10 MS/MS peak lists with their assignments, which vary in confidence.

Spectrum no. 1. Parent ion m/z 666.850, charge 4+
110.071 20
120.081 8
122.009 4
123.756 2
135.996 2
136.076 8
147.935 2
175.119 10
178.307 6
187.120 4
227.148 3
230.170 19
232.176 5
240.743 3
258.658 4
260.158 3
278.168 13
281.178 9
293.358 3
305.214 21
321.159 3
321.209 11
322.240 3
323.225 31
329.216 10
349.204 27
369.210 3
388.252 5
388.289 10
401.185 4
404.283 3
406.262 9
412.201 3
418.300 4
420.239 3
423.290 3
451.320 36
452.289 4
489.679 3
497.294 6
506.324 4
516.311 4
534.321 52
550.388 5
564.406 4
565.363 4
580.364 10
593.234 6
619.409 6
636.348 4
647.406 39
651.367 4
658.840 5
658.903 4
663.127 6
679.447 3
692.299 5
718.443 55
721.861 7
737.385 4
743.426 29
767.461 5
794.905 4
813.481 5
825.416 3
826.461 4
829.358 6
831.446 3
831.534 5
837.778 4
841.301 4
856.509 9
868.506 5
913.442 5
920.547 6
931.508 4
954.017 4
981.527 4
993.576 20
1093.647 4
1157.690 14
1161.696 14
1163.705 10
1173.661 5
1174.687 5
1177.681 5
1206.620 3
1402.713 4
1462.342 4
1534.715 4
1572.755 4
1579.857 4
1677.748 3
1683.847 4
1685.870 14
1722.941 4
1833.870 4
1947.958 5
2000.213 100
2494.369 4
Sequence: [+304.2071]-TQIAIC[+45.9877]PNN[+0.9840]HEVHIYEK[+304.2071]
Posterior probability: 0.70
Close rivals: [+304.2071]-TQIAIC[+45.9877]PN[+0.9840]NHEVHIYEK[+304.2071] [0.10]
Localization is not certain.
Measured neutral mass: 2663.371 Da
Labelled peaks, assuming the first: 451.32 [y1 +K[+304.2071]], 580.36 [y2 +E], 743.43 [y3 +Y], 856.51 [y4 +I], 993.58 [y5 +H], 497.29 [y5^2+], 737.39 [y9^2+], 1833.87 [y12 +C[+45.9877]PN], 406.26 [b1 +[+304.2071]-T], 534.32 [b2 +Q], 647.41 [b3 +I], 718.44 [b4 +A], 831.53 [b5 +I], 1572.76 [b11], 516.31 [b2-H2O], 506.32 [a2], 619.41 [a3], 593.23 [int PNN[+0.9840]HE], 692.30 [int PNN[+0.9840]HEV], 110.07 [H immonium], 136.08 [Y immonium], 305.21 [tag ion]

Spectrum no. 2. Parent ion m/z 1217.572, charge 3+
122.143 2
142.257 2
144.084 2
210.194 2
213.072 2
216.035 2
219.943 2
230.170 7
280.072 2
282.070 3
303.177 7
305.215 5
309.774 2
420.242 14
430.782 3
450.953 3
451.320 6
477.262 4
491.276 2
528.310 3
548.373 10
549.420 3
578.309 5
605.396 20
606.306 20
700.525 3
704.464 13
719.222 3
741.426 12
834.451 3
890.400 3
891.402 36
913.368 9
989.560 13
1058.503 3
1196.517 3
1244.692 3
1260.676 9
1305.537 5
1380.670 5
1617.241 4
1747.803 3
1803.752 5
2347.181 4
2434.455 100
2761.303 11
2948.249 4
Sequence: [TMTpro]-DGEP[Oxidation]GDP[Oxidation]GEDGRP[Oxidation]GDTGPQGFP[Oxidation]GTP[Oxidation]GDVGPK[TMTpro]
Posterior probability: 0.35
Measured neutral mass: 3649.694 Da
Labelled peaks: 451.32 [y1 +K[TMTpro]], 548.37 [y2 +P], 605.40 [y3 +G], 704.46 [y4 +V], 989.56 [y7 +P[Oxidation]GD], 1260.68 [y10 +P[Oxidation]GT], 420.24 [b1 +[TMTpro]-D], 477.26 [b2 +G], 606.31 [b3 +E], 891.40 [b6 +P[Oxidation]GD], 1305.54 [b10], 1803.75 [b15], 1058.50 [y19-NH3^2+], 578.31 [a3], 305.22 [tag ion]

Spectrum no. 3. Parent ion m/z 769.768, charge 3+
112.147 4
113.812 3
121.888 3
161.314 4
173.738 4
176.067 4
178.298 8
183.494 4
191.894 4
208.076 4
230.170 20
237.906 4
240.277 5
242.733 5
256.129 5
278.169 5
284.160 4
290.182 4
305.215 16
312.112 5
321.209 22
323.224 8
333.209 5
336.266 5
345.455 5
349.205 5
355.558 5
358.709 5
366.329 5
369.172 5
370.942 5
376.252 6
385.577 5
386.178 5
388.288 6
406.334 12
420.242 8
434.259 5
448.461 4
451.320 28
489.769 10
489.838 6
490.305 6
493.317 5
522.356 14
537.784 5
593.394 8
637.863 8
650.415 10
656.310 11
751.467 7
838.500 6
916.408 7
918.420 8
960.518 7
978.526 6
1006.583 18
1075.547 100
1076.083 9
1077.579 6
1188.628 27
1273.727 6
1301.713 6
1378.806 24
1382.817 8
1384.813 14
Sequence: [TMTpro]-DGRGAAQN[Deamidated]IIPASTGAAK[TMTpro]
Posterior probability: 0.95
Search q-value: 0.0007; Measured neutral mass: 2306.282 Da
Labelled peaks: 451.32 [y1 +K[TMTpro]], 522.36 [y2 +A], 593.39 [y3 +A], 650.42 [y4 +G], 751.47 [y5 +T], 838.50 [y6 +S], 1006.58 [y8 +PA], 420.24 [b1 +[TMTpro]-D], 960.52 [b7], 1075.55 [b8 +N[Deamidated]], 1188.63 [b9 +I], 1301.71 [b10 +I], 256.13 [int PAS], 305.22 [tag ion]

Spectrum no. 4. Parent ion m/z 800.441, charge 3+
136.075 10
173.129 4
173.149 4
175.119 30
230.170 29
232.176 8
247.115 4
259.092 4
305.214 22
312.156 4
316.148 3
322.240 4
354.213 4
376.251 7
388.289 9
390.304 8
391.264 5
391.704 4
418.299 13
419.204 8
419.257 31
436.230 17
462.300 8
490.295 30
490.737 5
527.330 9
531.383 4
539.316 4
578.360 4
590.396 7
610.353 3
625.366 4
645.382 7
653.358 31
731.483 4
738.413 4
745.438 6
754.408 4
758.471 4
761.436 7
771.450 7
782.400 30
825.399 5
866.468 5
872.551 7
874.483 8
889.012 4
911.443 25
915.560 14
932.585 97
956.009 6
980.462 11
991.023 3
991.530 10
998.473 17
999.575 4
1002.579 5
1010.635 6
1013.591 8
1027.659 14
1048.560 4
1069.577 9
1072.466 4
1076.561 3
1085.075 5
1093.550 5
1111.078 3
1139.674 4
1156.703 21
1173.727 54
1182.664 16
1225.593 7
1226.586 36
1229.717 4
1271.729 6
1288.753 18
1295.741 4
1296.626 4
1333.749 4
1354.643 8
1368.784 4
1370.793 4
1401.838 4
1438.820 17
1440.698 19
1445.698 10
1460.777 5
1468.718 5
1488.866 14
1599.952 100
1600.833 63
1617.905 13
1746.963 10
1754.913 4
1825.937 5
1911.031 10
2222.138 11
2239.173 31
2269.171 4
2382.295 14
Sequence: [TMTpro]-NAYEESLDQLE[Dehydrated]TLK[TMTpro]R
Posterior probability: 0.60
Close rivals: [TMTpro]-NAYEESLDQLET[Dehydrated]LK[TMTpro]R [0.30]
Localization is not certain.
Measured neutral mass: 2398.301 Da
Labelled peaks, assuming the first: 175.12 [y1 +R], 932.59 [y5], 1173.73 [y7 +QL], 1288.75 [y8 +D], 1401.84 [y9 +L], 1488.87 [y10 +S], 1617.91 [y11 +E], 1746.96 [y12 +E], 991.02 [y14^2+ +AY], 419.26 [b1 +[TMTpro]-N], 490.30 [b2 +A], 653.36 [b3 +Y], 782.40 [b4 +E], 911.44 [b5 +E], 998.47 [b6 +S], 1226.59 [b8 +LD], 1354.64 [b9 +Q], 590.40 [y2-NH3], 915.56 [y5-NH3], 1027.66 [y6-H2O], 1156.70 [y7-NH3], 578.36 [y7-H2O^2+], 1271.73 [y8-NH3], 980.46 [b6-H2O], 1093.55 [b7-H2O], 391.26 [a1], 462.30 [a2], 625.37 [a3], 754.41 [a4], 259.09 [int EE], 316.15 [int SLD], 758.47 [int E[Dehydrated]TLK[TMTpro]], 136.08 [Y immonium], 305.21 [tag ion]

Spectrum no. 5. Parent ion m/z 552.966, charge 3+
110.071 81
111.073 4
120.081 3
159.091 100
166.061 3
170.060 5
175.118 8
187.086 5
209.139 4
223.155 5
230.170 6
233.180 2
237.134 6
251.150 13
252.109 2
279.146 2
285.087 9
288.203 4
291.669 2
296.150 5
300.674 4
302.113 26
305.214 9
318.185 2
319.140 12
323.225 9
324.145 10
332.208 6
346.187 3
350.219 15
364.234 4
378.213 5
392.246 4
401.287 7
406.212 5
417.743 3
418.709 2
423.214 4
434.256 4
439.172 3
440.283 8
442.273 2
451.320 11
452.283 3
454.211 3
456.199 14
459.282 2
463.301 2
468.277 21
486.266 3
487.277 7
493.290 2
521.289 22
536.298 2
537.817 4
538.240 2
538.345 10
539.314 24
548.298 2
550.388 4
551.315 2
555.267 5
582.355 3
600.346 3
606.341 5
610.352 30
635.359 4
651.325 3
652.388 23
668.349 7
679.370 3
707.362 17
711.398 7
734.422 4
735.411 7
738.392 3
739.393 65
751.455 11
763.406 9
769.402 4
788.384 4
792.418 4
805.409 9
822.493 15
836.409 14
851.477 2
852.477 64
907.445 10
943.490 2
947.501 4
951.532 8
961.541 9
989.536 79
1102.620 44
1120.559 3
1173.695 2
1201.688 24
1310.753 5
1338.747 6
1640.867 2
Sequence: [TMTpro]-YAAELHLVHWN
Posterior probability: 0.99
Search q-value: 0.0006; Measured neutral mass: 1655.876 Da
Labelled peaks: 319.14 [y2 +WN], 456.20 [y3 +H], 555.27 [y4 +V], 668.35 [y5 +L], 805.41 [y6 +H], 468.28 [b1 +[TMTpro]-Y], 539.31 [b2 +A], 610.35 [b3 +A], 739.39 [b4 +E], 852.48 [b5 +L], 989.54 [b6 +H], 1102.62 [b7 +L], 1201.69 [b8 +V], 1338.75 [b9 +H], 302.11 [y2-NH3], 439.17 [y3-NH3], 538.24 [y4-NH3], 651.33 [y5-NH3], 788.38 [y6-NH3], 486.27 [b6-H2O^2+], 440.28 [a1], 582.36 [a3], 711.40 [a4], 961.54 [a6], 1173.70 [a8], 1310.75 [a9], 209.14 [int VH-CO], 223.16 [int LH-CO], 237.13 [int VH], 251.15 [int LH], 296.15 [int HW-CO], 324.15 [int HW], 350.22 [int HLV], 364.23 [int LHL], 423.21 [int VHW], 463.30 [int LHLV], 487.28 [int HLVH], 536.30 [int LVHW], 110.07 [H immonium], 159.09 [W immonium], 305.21 [tag ion], 111.07 [H immonium M+1]

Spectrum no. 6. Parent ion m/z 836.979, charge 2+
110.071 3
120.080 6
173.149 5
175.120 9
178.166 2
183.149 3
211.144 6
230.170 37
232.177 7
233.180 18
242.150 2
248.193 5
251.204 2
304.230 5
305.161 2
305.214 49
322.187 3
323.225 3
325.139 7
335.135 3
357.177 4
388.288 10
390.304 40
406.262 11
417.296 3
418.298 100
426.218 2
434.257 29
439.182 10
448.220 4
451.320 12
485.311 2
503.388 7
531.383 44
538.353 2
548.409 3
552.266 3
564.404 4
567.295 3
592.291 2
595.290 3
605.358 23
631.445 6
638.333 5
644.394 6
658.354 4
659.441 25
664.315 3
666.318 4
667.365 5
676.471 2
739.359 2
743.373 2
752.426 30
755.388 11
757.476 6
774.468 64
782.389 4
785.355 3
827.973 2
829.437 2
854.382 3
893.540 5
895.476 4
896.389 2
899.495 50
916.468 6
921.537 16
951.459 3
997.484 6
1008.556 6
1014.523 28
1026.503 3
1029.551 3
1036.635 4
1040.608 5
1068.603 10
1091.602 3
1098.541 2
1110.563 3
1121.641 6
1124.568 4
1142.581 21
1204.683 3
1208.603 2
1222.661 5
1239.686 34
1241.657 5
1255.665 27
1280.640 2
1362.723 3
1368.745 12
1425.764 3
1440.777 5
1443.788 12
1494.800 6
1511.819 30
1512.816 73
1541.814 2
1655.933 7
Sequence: [TMTpro]-LLQDFFN[Ammonia-loss]GK[TMTpro]
Posterior probability: 0.75
Measured neutral mass: 1671.943 Da
Labelled peaks: 451.32 [y1 +K[TMTpro]], 605.36 [y3 +N[Ammonia-loss]G], 752.43 [y4 +F], 899.50 [y5 +F], 1014.52 [y6 +D], 1142.58 [y7 +Q], 1255.67 [y8 +L], 418.30 [b1 +[TMTpro]-L], 531.38 [b2 +L], 659.44 [b3 +Q], 774.47 [b4 +D], 921.54 [b5 +F], 1068.60 [b6 +F], 1124.57 [y7-H2O], 390.30 [a1], 503.39 [a2], 631.45 [a3], 893.54 [a5], 1040.61 [a6], 827.97 [precursor-H2O^2+], 242.15 [int LQ], 357.18 [int LQD], 120.08 [F immonium], 305.21 [tag ion]

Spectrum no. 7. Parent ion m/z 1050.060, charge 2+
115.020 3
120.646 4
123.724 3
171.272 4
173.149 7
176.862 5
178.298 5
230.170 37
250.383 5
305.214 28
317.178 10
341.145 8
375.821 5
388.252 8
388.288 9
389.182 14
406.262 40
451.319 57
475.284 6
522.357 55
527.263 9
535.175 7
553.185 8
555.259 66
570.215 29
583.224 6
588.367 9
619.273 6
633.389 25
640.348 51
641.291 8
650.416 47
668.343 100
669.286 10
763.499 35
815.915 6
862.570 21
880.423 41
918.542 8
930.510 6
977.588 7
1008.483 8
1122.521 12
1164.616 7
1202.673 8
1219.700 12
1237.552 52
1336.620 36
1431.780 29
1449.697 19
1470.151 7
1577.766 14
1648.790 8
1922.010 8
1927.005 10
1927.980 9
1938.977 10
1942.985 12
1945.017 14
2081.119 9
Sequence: [+304.2071]-TC[+45.9877]LPDQNDVIQAK[+304.2071]
Posterior probability: 0.90
Protein match: Nebulin (Neb, A0A571BF58); Measured neutral mass: 2098.105 Da
Labelled peaks: 451.32 [y1 +K[+304.2071]], 522.36 [y2 +A], 650.42 [y3 +Q], 763.50 [y4 +I], 862.57 [y5 +V], 977.59 [y6 +D], 1219.70 [y8 +QN], 1431.78 [y10 +PD], 406.26 [b1 +[+304.2071]-T], 555.26 [b2 +C[+45.9877]], 668.34 [b3 +L], 880.42 [b5 +PD], 1008.48 [b6 +Q], 1122.52 [b7 +N], 1237.55 [b8 +D], 1336.62 [b9 +V], 1449.70 [b10 +I], 1577.77 [b11 +Q], 1648.79 [b12 +A], 633.39 [y3-NH3], 1202.67 [y8-NH3], 527.26 [a2], 640.35 [a3], 341.15 [int PDQ], 570.22 [int PDQND], 669.29 [int PDQNDV], 305.21 [tag ion]

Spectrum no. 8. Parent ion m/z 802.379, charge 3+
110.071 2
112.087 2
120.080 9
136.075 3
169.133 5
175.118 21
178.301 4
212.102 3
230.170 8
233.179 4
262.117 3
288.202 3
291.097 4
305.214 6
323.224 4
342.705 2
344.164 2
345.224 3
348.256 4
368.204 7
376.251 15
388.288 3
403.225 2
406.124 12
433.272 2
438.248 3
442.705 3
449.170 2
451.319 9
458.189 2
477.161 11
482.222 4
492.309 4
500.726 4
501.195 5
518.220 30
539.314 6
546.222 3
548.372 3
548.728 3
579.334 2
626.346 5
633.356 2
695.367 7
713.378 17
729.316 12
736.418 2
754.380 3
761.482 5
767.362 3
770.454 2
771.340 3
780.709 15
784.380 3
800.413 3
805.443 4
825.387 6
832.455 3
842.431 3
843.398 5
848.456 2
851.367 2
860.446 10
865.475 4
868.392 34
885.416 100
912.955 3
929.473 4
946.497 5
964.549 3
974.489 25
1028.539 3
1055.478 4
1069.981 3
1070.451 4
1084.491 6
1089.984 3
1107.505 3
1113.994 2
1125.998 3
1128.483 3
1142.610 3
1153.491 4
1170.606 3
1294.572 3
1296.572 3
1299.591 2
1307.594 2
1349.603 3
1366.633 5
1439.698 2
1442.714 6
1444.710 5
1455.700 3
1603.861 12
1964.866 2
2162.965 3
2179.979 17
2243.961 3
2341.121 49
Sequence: [+304.2071]-AYSSFNPVM[+15.9949]SDPNRPPC[+45.9877]R isolated at M+1
Posterior probability: 0.85
Protein match: Carboxypeptidase E (Cpe, Q00493); Location: 284-301; Measured neutral mass: 2404.115 Da (M+1 peak)
Labelled peaks: 175.12 [y1 +R], 518.22 [y4 +PPC[+45.9877]], 885.42 [y7 +PNR], 500.73 [y8^2+ +D], 376.25 [b1 +[+304.2071]-A], 539.31 [b2 +Y], 626.35 [b3 +S], 713.38 [b4 +S], 860.45 [b5 +F], 974.49 [b6 +N], 1170.61 [b8 +PV], 501.20 [y4-NH3], 771.34 [y6-NH3], 868.39 [y7-NH3], 1070.45 [y9-NH3], 1366.63 [y12-CH4SO], 1964.87 [y17-CH4SO], 695.37 [b4-H2O], 842.43 [b5-H2O], 1455.70 [b11-CH4SO], 348.26 [a1], 832.46 [a5], 946.50 [a6], 1142.61 [a8], 780.71 [precursor-CH4SO^3+], 212.10 [int NP], 262.12 [int FN], 344.16 [int PVM[+15.9949]], 368.20 [int PNR], 449.17 [int VM[+15.9949]SD], 546.22 [int PVM[+15.9949]SD], 112.09 [R-NH3 immonium], 120.08 [F immonium], 136.08 [Y immonium], 305.21 [tag ion]

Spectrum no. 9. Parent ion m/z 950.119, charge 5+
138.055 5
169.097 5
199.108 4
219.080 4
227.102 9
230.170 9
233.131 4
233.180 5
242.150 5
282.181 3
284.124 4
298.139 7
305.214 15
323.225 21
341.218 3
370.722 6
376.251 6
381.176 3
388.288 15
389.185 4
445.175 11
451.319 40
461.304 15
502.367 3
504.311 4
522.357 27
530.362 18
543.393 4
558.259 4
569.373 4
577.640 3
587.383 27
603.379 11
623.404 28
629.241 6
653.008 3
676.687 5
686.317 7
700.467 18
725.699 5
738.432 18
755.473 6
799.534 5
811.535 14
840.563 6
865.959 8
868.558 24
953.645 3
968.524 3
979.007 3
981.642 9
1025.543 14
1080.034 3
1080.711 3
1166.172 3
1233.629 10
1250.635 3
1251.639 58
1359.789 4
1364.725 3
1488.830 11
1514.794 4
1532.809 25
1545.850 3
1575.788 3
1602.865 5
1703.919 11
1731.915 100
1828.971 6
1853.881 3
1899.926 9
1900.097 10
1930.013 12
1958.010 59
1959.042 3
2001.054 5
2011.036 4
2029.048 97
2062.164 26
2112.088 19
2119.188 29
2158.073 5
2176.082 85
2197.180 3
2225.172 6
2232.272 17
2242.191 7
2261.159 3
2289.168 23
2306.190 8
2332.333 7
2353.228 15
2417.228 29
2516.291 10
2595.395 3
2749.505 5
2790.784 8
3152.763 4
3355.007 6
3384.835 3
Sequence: [TMTpro]-SGRAQVHVSEEGGEPEAM[Oxidation]LQVLGPK[TMTpro]PALPEGTEDTAK[TMTpro] isolated at M+3
Posterior probability: 0.65
Close rivals: [TMTpro]-SGRAQVHVSEEGGEP[Oxidation]EAMLQVLGPK[TMTpro]PALPEGTEDTAK[TMTpro] isolated at M+3 [0.15]
Localization is not certain.
Measured neutral mass: 4745.559 Da (M+3 peak)
Labelled peaks, assuming the first: 451.32 [y1 +K[TMTpro]], 522.36 [y2 +A], 623.40 [y3 +T], 738.43 [y4 +D], 968.52 [y6 +TE], 1025.54 [y7 +G], 1251.64 [y9 +PE], 1364.73 [y10 +L], 1532.81 [y12 +PA], 2062.16 [y14 +PK[TMTpro]], 2119.19 [y15 +G], 2232.27 [y16 +L], 1166.17 [y17^2+ +V], 1233.63 [y9-H2O], 1514.79 [y12-H2O], 1930.01 [b32-H2O^2+], 282.18 [int PAL], 284.12 [int GEP], 298.14 [int PEA], 341.22 [int LQV], 389.19 [int M[Oxidation]LQ], 445.18 [int PEAM[Oxidation]], 558.26 [int PEAM[Oxidation]L], 587.38 [int GPK[TMTpro]], 629.24 [int PEGTED], 686.32 [int PEAM[Oxidation]LQ], 700.47 [int LGPK[TMTpro]], 811.54 [int PK[TMTpro]PAL], 305.21 [tag ion]

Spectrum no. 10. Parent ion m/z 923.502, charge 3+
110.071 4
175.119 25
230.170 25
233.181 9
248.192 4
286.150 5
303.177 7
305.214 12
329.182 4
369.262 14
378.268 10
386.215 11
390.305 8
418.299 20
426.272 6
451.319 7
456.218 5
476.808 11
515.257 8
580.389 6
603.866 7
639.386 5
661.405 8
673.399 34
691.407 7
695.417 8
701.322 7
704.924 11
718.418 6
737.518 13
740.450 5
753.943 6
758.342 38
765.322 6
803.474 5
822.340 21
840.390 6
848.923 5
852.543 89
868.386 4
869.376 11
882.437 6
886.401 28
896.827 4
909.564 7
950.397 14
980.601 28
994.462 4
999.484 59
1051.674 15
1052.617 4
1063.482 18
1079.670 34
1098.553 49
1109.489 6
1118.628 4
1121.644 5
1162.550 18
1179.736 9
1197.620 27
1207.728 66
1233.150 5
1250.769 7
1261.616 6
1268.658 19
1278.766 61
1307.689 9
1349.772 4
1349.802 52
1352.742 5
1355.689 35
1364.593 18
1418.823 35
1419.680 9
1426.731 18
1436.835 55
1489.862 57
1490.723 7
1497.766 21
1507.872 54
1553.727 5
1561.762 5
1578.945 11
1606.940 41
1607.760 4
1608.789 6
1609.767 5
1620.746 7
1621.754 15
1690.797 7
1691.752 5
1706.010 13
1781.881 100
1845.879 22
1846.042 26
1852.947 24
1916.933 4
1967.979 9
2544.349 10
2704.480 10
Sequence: [TMTpro]-K[TMTpro]N[Deamidated]GAVQAASAVVLQGGEEM[Oxidation]QR
Posterior probability: 0.99
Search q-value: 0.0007; Protein match: Xaa-Pro dipeptidase (Pepd, Q11136); Location: 36-56; Measured neutral mass: 2767.484 Da
Labelled peaks: 175.12 [y1 +R], 303.18 [y2 +Q], 765.32 [y6], 822.34 [y7 +G], 950.40 [y8 +Q], 1063.48 [y9 +L], 1162.55 [y10 +V], 1261.62 [y11 +V], 1419.68 [y13 +SA], 1490.72 [y14 +A], 1561.76 [y15 +A], 1916.93 [y19], 737.52 [b1 +[TMTpro]-K[TMTpro]], 369.26 [b1^2+], 852.54 [b2 +N[Deamidated]], 909.56 [b3 +G], 980.60 [b4 +A], 1079.67 [b5 +V], 1207.73 [b6 +Q], 1278.77 [b7 +A], 1349.80 [b8 +A], 1436.84 [b9 +S], 1507.87 [b10 +A], 1606.94 [b11 +V], 1706.01 [b12 +V], 286.15 [y2-NH3], 386.22 [y3-CH4SO], 515.26 [y4-CH4SO], 701.32 [y6-CH4SO], 758.34 [y7-CH4SO], 886.40 [y8-CH4SO], 999.48 [y9-CH4SO], 1098.55 [y10-CH4SO], 1197.62 [y11-CH4SO], 1268.66 [y12-CH4SO], 1355.69 [y13-CH4SO], 1426.73 [y14-CH4SO], 1497.77 [y15-CH4SO], 1852.95 [y19-CH4SO], 1967.98 [y20-CH4SO], 1418.82 [b9-H2O], 1489.86 [b10-H2O], 1051.67 [a5], 1179.74 [a6], 1250.77 [a7], 1578.95 [a11], 329.18 [int ASAV], 305.21 [tag ion]

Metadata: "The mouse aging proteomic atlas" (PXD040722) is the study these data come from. The sample analysed here came from Mus musculus. Protein digestion was performed with trypsin. The measurements were made on Orbitrap Fusion Lumos.